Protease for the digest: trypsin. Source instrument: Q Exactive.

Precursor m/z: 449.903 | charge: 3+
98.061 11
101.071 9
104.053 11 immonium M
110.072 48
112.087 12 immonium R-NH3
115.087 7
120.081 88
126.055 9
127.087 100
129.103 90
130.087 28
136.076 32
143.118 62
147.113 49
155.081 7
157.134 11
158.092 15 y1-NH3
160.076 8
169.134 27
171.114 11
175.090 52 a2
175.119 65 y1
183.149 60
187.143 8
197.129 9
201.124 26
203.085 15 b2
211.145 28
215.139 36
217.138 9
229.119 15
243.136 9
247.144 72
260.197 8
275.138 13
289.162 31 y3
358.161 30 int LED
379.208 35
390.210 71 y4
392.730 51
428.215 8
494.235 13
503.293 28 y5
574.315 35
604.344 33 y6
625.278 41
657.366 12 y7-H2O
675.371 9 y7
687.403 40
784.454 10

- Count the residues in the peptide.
  A total of 13 residues.

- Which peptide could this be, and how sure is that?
  #1 AMLEDIATLTGGR (very high)

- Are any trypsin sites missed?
  Zero missed sites.